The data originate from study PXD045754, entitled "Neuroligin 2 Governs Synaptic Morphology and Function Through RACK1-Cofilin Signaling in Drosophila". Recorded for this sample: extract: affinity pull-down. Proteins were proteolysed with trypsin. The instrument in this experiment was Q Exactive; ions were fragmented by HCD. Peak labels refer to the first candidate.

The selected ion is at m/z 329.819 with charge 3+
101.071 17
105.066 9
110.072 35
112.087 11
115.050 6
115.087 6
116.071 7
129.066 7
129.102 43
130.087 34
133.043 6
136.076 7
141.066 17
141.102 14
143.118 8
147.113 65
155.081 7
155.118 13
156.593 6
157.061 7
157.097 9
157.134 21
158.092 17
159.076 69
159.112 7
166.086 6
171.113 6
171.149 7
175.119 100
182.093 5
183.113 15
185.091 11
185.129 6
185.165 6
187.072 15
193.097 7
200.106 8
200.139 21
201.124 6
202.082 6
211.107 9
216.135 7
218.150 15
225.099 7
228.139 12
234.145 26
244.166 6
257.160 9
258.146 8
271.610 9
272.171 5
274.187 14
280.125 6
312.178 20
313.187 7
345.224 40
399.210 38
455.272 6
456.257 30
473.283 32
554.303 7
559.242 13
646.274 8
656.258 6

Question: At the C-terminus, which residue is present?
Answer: Arginine (R)

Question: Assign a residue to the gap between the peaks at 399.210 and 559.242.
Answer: The peaks are 160.032 apart, matching cysteine (C) with carbamidomethylation with residue mass 160.031.

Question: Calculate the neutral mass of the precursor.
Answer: 986.435 Da, found by subtracting 1.00728 from the m/z and multiplying the difference by 3.

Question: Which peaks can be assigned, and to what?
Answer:
110.07: H immonium
112.09: R-NH3 immonium
133.04: C(cam) immonium
156.59: y(2)(2+)
158.09: y(1)-NH3
175.12: y(1)
200.11: y(3)(2+)
200.14: a(2)
211.11: b(2)-NH3
271.61: y(4)-NH3(2+)
280.13: y(4)(2+)
312.18: y(2)
399.21: y(3)
559.24: y(4)
646.27: y(5)

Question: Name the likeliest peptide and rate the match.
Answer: NLNSC(cam)SHR
Estimated confidence: 99%

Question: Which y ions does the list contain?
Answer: y1, y2, y3, y4 and y5.

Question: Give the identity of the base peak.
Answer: The signal at m/z 175.119 is annotated y(1): the last residue (R), charge 1+.

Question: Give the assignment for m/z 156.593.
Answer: The peak at m/z 156.593 belongs to y(2)(2+), i.e. the last 2 residues (HR), charge 2+.

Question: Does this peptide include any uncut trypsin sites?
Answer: No, none.